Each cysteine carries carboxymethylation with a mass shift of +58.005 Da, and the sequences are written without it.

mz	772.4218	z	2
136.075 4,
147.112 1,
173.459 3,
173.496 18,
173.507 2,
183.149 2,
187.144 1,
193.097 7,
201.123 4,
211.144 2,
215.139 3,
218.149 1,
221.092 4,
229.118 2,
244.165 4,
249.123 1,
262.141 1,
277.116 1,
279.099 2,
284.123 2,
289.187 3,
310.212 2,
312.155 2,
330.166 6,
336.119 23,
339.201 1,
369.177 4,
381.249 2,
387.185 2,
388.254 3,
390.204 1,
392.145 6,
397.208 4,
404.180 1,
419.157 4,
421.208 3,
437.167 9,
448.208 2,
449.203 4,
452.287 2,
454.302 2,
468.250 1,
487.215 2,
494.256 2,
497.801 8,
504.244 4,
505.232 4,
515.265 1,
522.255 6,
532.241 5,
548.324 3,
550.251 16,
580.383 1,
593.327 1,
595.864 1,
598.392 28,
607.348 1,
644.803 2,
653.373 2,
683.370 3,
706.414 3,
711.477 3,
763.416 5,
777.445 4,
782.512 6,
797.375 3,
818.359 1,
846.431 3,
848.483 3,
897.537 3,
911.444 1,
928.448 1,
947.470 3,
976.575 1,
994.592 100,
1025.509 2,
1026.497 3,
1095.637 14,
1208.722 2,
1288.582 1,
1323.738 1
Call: GYDLTPDAIPIVAAK, probability 99%
PTMs: none | Calculated monoisotopic mass: 1542.8294 Da | Precursor error: -0.2 ppm | Backbone bonds with an ion: 12 of 14 | Measured neutral mass: 1542.829 Da | Residues whose order the peaks leave open: G1-Y2, P10-I11
Peak identities: Y immonium at 136.075, y1 at 147.112, int IP-CO at 183.149, int LT-CO at 187.144, a2 at 193.097, y2-NH3 at 201.123, int IP at 211.144, int LT at 215.139, y2 at 218.149, b2 at 221.092, int DL at 229.118, int YD at 279.099, int PDA at 284.123, y3 at 289.187, int PIV at 310.212, int DLT-H2O at 312.155, int DLT at 330.166, b3 at 336.119, int PIVA at 381.249, y4 at 388.254, int PDAI at 397.208, a4 at 421.208, b4 at 449.203, int PIVAA at 452.287, y10++ at 497.801, a5 at 522.255, b5-H2O at 532.241, y11++ at 548.324, b5 at 550.251, y12-H2O++ at 595.864, y6 at 598.392, int PDAIPI at 607.348, y13-H2O++ at 653.373, y7 at 711.477, parent-H2O++ at 763.416, y8 at 782.512, y9 at 897.537, b9-H2O at 928.448, y10-H2O at 976.575, y10 at 994.592, y11 at 1095.637, y12 at 1208.722, y13 at 1323.738

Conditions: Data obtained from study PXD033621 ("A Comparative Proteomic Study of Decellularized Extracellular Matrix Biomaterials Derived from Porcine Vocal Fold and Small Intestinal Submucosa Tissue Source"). Sample from Sus scrofa. Sample conditions: material: vocal fold; treatment: native (not decellularized). Protease used: trypsin. Instrument | Orbitrap Fusion.